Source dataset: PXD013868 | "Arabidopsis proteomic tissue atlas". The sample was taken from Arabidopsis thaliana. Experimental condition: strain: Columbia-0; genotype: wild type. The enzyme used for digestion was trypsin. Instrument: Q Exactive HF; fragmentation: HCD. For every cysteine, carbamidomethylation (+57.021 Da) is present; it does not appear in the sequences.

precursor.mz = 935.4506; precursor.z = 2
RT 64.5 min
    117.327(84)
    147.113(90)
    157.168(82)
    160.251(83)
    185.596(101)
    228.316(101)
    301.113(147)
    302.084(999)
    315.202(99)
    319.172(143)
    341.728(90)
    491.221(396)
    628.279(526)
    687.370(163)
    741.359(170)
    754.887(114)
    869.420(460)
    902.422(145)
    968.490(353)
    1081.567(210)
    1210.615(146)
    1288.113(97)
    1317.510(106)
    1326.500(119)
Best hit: AADSSDLELVQLHGN[+0.9840]GSR
Estimated probability: 90%
Modified residues: deamidation on N15
Chemical formula: C76H124N24O31
Calculated mass: 1868.8864 Da
Neutral mass: 1868.887 Da
Peaks accounted for:
mz,ion
319.172,y(3)
491.221,y(5)
628.279,y(6)
741.359,y(7)
869.420,y(8)
968.490,y(9)
1081.567,y(10)
1210.615,y(11)